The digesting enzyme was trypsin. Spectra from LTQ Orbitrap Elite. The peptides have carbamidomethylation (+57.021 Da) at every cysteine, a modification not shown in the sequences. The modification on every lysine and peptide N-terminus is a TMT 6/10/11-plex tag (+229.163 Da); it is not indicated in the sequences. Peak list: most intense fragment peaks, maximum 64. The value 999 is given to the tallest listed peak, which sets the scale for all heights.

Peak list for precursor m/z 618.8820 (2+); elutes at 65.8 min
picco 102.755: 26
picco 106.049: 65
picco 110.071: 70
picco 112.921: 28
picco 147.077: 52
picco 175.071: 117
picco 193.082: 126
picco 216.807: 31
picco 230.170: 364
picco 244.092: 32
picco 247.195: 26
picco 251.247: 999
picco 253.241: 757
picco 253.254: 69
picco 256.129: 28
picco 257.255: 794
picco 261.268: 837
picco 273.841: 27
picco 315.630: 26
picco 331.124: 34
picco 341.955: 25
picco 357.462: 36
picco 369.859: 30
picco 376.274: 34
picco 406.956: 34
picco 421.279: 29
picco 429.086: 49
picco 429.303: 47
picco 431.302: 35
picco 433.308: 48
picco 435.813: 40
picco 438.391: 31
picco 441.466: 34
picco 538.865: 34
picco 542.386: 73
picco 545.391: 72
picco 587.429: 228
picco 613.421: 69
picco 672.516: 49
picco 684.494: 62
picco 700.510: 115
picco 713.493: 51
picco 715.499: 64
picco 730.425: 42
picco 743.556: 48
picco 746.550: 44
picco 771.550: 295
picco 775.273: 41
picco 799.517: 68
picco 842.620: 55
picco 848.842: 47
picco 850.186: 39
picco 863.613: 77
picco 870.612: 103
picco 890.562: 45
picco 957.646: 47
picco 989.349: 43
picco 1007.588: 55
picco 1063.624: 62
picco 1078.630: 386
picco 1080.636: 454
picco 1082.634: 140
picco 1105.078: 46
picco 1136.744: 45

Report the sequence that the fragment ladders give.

Neutral mass 1235.749 Da (precursor m/z 618.8820, 2+).

b series, N-terminal end first, starting from the mass of a proton (1.007):
b1 587.429: +586.422 = K(+229.16) with the terminal +229.16
b2 700.510: +113.081 = L/I
b3 771.550: +71.040 = A
b4 870.612: +99.062 = V
b5 957.646: +87.034 = S
From the last b ion to the whole peptide (MH+, less water): 261.10 = possibly F + N

These steps get as far as KLAVS[261.10 Da], leaving the gaps open. L stands for leucine or isoleucine, which have the same mass.

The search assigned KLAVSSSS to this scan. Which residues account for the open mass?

261.10: SSS, 261.096 by calculation
Whole peptide: calculated 1235.749 Da, measured 1235.749.

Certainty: almost certain
Assigned peaks: 106.049 (y1) | 175.071 (y2-H2O) | 193.082 (y2) | 230.170 (intact tag) | 435.813 (b4^2) | 587.429 (b1) | 672.516 (a2) | 700.510 (b2) | 743.556 (a3) | 771.550 (b3) | 842.620 (a4) | 870.612 (b4) | 957.646 (b5)